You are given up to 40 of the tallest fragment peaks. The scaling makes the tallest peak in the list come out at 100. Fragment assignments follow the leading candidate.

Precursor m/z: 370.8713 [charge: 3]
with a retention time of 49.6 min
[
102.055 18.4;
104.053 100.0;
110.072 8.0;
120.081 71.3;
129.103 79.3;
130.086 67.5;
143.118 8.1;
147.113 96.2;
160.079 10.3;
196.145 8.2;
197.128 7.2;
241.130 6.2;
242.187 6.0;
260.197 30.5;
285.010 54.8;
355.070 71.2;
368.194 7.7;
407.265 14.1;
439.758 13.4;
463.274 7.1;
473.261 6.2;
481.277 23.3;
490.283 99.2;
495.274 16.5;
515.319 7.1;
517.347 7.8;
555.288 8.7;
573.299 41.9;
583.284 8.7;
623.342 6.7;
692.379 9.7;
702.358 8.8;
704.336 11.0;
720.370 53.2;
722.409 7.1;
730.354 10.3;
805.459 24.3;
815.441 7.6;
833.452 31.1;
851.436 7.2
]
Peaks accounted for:
102.055: imm. E
104.053: imm. M
120.081: imm. F
129.103: y1-H2O
130.086: y1-NH3
147.113: y1
242.187: y2-H2O
260.197: y2
407.265: y3
439.758: y7^2
481.277: y8-H2O^2
490.283: y8^2
623.342: y5
704.336: b6
722.409: y6
Putative IDs:
  MTRVSEFLK [99%]
PTMs: none
Chemical formula: C49H83N13O14S
Share of listed intensity explained: 60%
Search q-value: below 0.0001
Protein match: Clathrin coat assembly protein AP180 (Snap91, Q61548)
Measured neutral mass: 1109.592 Da
Stretches of unproven order: S5-E6

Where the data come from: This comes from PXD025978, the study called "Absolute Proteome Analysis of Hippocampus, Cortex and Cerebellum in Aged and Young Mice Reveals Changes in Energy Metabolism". Organism of origin: Mus musculus. Conditions of this sample: strain: C57BL/10J; extract: SDS lysate, MED FASP LysC and trypsin digest. The protease used was trypsin. Peptides were fragmented with HCD and the spectra were recorded on Q Exactive HF.